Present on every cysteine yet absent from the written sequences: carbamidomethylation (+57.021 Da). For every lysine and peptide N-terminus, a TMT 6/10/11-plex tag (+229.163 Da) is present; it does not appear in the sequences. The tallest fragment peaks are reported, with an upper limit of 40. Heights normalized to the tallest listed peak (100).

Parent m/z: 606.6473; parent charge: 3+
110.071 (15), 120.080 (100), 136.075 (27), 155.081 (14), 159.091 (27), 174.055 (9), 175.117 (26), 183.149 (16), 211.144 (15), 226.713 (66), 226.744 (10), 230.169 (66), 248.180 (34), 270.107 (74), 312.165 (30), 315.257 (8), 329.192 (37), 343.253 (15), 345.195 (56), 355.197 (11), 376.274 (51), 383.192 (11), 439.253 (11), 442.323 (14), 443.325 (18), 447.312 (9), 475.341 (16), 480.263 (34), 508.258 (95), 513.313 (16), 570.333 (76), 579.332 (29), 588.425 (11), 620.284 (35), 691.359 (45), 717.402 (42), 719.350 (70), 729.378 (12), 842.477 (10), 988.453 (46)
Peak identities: 175.117 is y1 +R; 329.192 is y3 +PG; 513.313 is y5 +AL; 570.333 is y6 +G; 717.402 is y7 +F; 345.195 is b1 +D; 620.284 is b3 +W(+31.99)G; 719.350 is b4 +V; 988.453 is b7 +PGD; 312.165 is y3-NH3; 691.359 is a4; 155.081 is internal PG; 183.149 is internal LP-CO; 211.144 is internal LP; 270.107 is internal PGD; 383.192 is internal PGDL; 120.080 is immonium F; 159.091 is immonium W; 230.169 is whole tag
Matches:
1) DW(+31.99)GVPGDLFGALPGR - 0.90
Modified residues: dioxidation on W2 | Calculated mass: 1816.9311 Da | Precursor mass error: -6.1 ppm | Bond coverage: 9 of 14 | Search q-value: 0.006 | Measured neutral mass: 1816.920 Da | Order not fixed by the main ion series: W2-G3, P5-D7, A11-L12, P13-G14

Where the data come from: The origin of the sample is Arabidopsis thaliana. The sample: material: whole seedlings. For digestion, trypsin was used. Instrument and fragmentation method: Q Exactive, HCD.